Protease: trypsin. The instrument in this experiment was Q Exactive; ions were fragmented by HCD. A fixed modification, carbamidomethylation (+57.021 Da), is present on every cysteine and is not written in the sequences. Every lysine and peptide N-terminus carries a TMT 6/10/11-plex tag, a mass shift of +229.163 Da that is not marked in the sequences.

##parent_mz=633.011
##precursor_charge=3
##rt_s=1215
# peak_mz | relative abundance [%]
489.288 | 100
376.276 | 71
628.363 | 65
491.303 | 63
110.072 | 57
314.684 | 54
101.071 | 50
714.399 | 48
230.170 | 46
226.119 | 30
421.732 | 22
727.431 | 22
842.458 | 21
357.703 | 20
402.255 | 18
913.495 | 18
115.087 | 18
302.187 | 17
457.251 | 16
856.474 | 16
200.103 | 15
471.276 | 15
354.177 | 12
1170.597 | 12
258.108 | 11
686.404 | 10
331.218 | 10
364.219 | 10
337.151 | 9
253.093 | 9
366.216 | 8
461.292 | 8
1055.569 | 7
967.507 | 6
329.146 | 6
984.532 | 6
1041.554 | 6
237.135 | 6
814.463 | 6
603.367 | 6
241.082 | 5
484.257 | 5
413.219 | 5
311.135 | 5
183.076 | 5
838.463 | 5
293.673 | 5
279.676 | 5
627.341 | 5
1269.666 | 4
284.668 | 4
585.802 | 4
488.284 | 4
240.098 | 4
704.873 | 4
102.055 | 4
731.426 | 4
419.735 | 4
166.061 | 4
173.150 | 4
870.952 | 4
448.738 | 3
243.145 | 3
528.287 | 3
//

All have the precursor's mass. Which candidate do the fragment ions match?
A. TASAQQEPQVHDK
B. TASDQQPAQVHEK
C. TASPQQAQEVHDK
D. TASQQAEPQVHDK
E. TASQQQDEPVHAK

Candidate C. How many b and y ions match? 12 for A, 5 for B, 20 for C, 12 for D and 5 for E.

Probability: 99%
Assigned peaks: 376.276 -> y1 | 491.303 -> y2 | 628.363 -> y3 | 314.684 -> y3^2 | 727.431 -> y4 | 364.219 -> y4^2 | 856.474 -> y5 | 984.532 -> y6 | 1055.569 -> y7 | 528.287 -> y7^2 | 704.873 -> y10^2 | 331.218 -> b1 | 402.255 -> b2 | 489.288 -> b3 | 714.399 -> b5 | 842.458 -> b6 | 913.495 -> b7 | 1041.554 -> b8 | 1170.597 -> b9 | 1269.666 -> b10 | 838.463 -> y5-18 | 419.735 -> y5-18^2 | 967.507 -> y6-17 | 484.257 -> y6-17^2 | 471.276 -> b3-18 | 461.292 -> a3 | 686.404 -> a5 | 814.463 -> a6 | 627.341 -> parent-17^3 | 200.103 -> internal-QA | 226.119 -> internal-PQ | 237.135 -> internal-VH | 240.098 -> internal-QE-18 | 253.093 -> internal-HD | 258.108 -> internal-QE | 311.135 -> internal-AQE-18 | 329.146 -> internal-AQE | 354.177 -> internal-PQQ | 101.071 -> imm Q | 102.055 -> imm E | 110.072 -> imm H | 230.170 -> intact tag